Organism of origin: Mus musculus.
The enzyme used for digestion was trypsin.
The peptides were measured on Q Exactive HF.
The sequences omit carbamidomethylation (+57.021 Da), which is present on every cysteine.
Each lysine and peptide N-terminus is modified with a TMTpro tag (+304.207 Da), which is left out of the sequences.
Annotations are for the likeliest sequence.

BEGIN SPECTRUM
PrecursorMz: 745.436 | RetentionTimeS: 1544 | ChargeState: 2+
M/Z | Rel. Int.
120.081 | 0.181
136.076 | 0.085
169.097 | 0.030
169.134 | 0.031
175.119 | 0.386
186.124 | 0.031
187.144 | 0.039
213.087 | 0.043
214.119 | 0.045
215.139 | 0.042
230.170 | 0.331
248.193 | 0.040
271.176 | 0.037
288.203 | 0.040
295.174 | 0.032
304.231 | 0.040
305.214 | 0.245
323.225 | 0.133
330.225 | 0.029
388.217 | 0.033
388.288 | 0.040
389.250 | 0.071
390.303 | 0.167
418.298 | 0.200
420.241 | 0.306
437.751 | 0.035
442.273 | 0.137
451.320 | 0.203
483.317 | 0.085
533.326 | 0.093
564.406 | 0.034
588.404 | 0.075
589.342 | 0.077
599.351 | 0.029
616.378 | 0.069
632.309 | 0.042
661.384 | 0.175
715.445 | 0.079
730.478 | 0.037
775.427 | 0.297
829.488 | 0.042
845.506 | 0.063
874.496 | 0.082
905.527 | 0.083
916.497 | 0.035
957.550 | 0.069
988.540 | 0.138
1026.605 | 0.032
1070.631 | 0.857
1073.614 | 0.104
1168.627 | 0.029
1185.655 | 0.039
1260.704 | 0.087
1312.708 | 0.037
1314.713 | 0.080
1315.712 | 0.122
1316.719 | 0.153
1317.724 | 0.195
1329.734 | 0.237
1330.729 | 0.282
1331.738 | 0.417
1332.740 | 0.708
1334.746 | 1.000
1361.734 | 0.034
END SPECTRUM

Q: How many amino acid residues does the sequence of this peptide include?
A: The peptide has 10 residues.

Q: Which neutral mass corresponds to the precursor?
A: 1488.857 Da, where the mass equals 2 times (m/z − 1.00728).

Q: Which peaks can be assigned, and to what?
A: 175.119 y1; 288.203 y2; 389.250 y3; 616.378 y5; 715.445 y6; 829.488 y7; 957.550 y8; 1070.631 y9; 420.241 b1; 533.326 b2; 661.384 b3; 775.427 b4; 874.496 b5; 988.540 b6; 271.176 y2-NH3; 599.351 y5-NH3; 305.214 intact tag

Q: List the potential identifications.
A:
- DLQNVNITLR - 99%

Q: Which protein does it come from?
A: Prohibitin 1 (Phb1, P67778), residues 84 to 93 (other genes whose proteins hold it: 1).

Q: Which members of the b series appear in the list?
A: b1, b2, b3, b4, b5 and b6.

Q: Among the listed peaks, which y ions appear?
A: y1, y2, y3, y5, y6, y7, y8 and y9.